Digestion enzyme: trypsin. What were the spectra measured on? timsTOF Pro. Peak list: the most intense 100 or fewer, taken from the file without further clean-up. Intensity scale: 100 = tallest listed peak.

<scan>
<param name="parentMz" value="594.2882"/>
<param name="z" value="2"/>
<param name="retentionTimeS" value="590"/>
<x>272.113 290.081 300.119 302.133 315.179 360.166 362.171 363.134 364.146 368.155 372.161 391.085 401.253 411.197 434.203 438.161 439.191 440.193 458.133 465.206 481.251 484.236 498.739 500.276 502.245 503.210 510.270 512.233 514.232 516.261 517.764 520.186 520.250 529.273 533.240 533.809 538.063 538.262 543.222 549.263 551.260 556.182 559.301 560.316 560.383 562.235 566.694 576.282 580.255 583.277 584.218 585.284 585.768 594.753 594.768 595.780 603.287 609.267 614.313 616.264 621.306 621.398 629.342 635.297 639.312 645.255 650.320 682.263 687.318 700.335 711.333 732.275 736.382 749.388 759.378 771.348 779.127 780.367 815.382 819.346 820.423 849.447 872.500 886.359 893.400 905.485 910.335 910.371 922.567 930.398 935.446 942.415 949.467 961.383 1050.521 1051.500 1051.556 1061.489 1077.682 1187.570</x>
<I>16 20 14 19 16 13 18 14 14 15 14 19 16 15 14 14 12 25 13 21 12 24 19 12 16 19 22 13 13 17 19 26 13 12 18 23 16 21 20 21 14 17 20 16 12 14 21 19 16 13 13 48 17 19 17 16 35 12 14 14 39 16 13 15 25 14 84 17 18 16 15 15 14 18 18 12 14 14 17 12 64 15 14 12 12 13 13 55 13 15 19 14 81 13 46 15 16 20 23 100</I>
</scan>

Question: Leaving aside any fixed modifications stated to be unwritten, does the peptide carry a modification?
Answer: Yes; carbamidomethylation on C7.

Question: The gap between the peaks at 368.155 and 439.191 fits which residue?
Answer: That is a gap of 71.036, so it matches alanine (A) (residue mass 71.037).

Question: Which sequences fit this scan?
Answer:
- HTEAVTC[+57.0215]ELK (confidence 99%)

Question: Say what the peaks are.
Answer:
* 549.263 = y4
* 650.320 = y5
* 749.388 = y6
* 820.423 = y7
* 949.467 = y8
* 1050.521 = y9
* 368.155 = b3
* 439.191 = b4
* 538.262 = b5
* 639.312 = b6
* 520.250 = b5-H2O
* 621.306 = b6-H2O
* 910.371 = b8-H2O
* 512.233 = b9-H2O++
* 411.197 = a4
* 510.270 = a5
* 585.284 = prec-H2O++
* 585.768 = prec-NH3++
* 1187.570 = prec
* 302.133 = TEA internal

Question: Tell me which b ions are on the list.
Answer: b3, b4, b5 and b6.